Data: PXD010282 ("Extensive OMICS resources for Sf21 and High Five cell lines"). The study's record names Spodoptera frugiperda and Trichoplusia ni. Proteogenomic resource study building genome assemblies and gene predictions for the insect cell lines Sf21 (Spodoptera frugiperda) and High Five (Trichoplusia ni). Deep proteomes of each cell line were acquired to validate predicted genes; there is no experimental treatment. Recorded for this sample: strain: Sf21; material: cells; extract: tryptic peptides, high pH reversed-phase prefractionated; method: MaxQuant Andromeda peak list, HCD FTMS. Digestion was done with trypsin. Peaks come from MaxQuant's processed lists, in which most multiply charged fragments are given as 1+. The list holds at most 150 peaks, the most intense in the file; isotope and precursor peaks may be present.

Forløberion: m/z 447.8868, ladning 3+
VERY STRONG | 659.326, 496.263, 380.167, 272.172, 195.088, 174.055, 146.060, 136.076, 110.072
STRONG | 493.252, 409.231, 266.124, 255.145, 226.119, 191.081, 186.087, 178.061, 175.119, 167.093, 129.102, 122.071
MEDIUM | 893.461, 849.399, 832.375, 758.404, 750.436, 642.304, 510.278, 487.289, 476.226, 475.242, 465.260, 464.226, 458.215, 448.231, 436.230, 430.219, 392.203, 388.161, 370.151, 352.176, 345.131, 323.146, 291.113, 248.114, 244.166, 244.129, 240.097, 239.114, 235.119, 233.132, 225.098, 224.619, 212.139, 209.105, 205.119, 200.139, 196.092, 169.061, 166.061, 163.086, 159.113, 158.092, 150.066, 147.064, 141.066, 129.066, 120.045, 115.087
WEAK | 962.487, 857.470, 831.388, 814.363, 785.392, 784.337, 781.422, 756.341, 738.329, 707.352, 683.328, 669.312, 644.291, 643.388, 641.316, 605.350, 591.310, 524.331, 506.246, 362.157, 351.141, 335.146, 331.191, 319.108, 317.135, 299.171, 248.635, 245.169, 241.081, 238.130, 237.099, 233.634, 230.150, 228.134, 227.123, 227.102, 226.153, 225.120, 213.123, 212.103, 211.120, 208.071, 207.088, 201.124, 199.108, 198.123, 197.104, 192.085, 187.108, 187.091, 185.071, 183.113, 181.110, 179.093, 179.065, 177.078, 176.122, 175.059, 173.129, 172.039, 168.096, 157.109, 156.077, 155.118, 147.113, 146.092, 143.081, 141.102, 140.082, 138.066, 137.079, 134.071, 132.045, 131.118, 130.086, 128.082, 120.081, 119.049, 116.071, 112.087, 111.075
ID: GHANIW(+3.99)YSHPR
Confidence in the match: 90%
Molecular formula: C60H84N20O16
Error: +0.9 ppm
Share of listed intensity explained: 59%
Cleavages seen: 9 of 10
Taxon: Spodoptera frugiperda
Residues the ladder does not order: G1-H2
Explained peaks:
195.088	b2+
659.326	y5+
272.172	y2+
110.072	imm(H)
496.263	y4+
380.167	b4+
136.076	imm(Y)
175.119	y1+
167.093	a2+
266.124	b3+
255.145	y2-NH3+
493.252	b5+
186.087	internal-AN
409.231	y3+
849.399	y6+
465.260	a5+
225.098	internal-SH
200.139	internal-NI-CO
388.161	internal-YSH
205.119	y3++
248.114	b3-H2O+
370.151	internal-YSH-H2O
158.092	y1-NH3+
196.092	b2+ iso1
392.203	y3-NH3+
476.226	b5-NH3+
832.375	y6-NH3+
352.176	a4+
475.242	b5-H2O+
642.304	y5-NH3+
209.105	internal-HA
323.146	internal-HAN
436.230	internal-HANI
235.119	internal-HP
641.316	y5-H2O+
137.079	imm(Y) iso1
299.171	internal-ANI
362.157	b4-H2O+
228.134	internal-NI
248.635	y4++
197.104	internal-SH-CO
112.087	imm(R-NH3)
962.487	y7+
111.075	imm(H) iso1
683.328	b6+
157.109	y1-H2O+
176.122	y1+ iso1
831.388	y6-H2O+
187.091	internal-AN iso1
168.096	a2+ iso1
207.088	internal-SH-H2O
181.110	internal-HA-CO
238.130	a3+
177.078	b2-H2O+